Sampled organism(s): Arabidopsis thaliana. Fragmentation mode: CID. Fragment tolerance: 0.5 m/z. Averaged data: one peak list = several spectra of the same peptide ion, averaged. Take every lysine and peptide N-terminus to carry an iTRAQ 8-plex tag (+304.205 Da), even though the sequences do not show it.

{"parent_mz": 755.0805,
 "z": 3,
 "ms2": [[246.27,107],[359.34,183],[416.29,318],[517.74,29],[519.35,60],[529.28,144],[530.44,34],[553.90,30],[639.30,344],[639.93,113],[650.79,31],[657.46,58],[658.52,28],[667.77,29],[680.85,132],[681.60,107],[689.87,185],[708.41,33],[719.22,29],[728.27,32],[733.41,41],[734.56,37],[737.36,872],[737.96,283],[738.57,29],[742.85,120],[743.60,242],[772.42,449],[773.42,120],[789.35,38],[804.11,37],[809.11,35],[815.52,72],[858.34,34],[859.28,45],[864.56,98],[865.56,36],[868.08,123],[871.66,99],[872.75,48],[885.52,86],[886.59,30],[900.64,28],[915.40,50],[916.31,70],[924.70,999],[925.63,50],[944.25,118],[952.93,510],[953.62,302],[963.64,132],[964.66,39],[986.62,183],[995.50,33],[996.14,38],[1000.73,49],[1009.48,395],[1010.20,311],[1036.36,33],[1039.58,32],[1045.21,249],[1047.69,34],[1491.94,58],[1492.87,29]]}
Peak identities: {"y(2) +AR": 246.27, "y(3) +I": 359.34, "y(4) +G": 416.29, "y(6) +QL": 657.46, "y(7) +D": 772.42, "y(8) +I": 885.52, "y(9) +T": 986.62, "b(5)": 864.56, "b(6) +V": 963.64, "b(9)(2+) +ENA": 639.30, "b(10)(2+) +T": 689.87, "b(11) +I": 1491.94, "b(12)(2+) +D": 804.11, "b(13)(2+) +Q": 868.08, "b(14)(2+) +L": 924.70, "b(15)(2+) +G": 952.93, "b(16)(2+) +I": 1009.48, "b(17)(2+) +A": 1045.21, "b(4)-H2O": 733.41, "b(10)-H2O(2+)": 680.85, "b(11)-H2O(2+)": 737.36, "b(15)-H2O(2+)": 944.25, "b(16)-H2O(2+)": 1000.73, "y(10)(2+) or y(5)": 529.28, "y(6)+i": 658.52, "y(7)+i": 773.42, "b(5)+i": 865.56, "y(8)+i": 886.59, "b(6)+i": 964.66, "b(11)+i": 1492.87}
Sequences that fit:
  DMSLLVENATIDQLGIAR: very high, 99%
Modified residues: only the fixed ones | Elemental formula: C90[13C]7H167N26[15N]O32S | Calculated monoisotopic mass: 2262.2196 Da | Matched intensity: 70% | Backbone bonds with an ion: 11 of 17 | From protein: Chaperonin 60 subunit alpha 1, chloroplastic (CPN60A1, P21238) | Residues the ladder does not order: D1-L5, E7-A9